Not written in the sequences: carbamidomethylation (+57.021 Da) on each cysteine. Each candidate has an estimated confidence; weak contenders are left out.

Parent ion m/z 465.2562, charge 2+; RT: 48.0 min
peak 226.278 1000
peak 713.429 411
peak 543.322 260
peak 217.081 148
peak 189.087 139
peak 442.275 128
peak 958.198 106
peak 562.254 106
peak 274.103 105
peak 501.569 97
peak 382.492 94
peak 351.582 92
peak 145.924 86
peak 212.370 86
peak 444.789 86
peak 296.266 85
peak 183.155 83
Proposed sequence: SEGITGLPR
Chance of being right: 0.99
Modifications: none | Monoisotopic mass: 928.4978 Da | Precursor mass error: +0.1 ppm | Bonds covered: 4 of 8 | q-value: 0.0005 | Organism: Chlamydomonas reinhardtii | Stretches of unproven order: S1-E2, G6-R9
Explained peaks: 189.087 [a2], 217.081 [b2], 274.103 [b3], 442.275 [y4], 543.322 [y5], 713.429 [y7]

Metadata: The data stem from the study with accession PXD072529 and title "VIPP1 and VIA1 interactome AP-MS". Species listed for the study: Synechocystis sp. PCC 6803 and Chlamydomonas reinhardtii. Digitonin lysis, anti-VIPP1 (Protein A Dynabeads) or anti-FLAG M2 immunoprecipitation, SDS-PAGE, in-gel reduction, alkylation and trypsin digestion; nano-LC C18 with Orbitrap Exploris 480 FAIMS DDA or Orbitrap Astral DIA. Experimental condition: extract: co-immunoprecipitation eluate, in-gel trypsin digest. Protease used: trypsin. Spectra were acquired by HCD fragmentation.